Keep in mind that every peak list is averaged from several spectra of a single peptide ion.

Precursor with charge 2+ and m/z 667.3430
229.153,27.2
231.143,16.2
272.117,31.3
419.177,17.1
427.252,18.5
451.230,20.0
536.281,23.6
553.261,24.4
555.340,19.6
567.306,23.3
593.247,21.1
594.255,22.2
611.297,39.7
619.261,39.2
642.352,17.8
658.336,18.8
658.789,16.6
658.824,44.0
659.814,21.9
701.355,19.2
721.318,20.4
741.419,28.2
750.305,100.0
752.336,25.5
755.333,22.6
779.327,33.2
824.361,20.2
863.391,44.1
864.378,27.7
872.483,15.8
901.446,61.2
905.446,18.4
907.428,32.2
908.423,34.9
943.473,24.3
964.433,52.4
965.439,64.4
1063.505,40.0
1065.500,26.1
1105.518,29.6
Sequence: KFDSDWKPTPL (confident)
PTMs: none; Chemical formula: C63H92N14O18; Backbone bonds with an ion: 5 of 10; Order not fixed by the main ion series: K1-D3, S4-D5, P8-T9, P10-L11
Marked peaks: y2 at 229.153, y4 at 427.252, y5 at 555.340, y6 at 741.419, y8 at 943.473, b5 at 593.247, b6 at 779.327, b7 at 907.428, b9 at 1105.518, b9^2+ at 553.261, precursor-H2O^2+ at 658.336, precursor-NH3^2+ at 658.824, b7 isotope at 908.423

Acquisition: The sample was prepared from Zea mays. Tandem mass spectra were obtained by CID.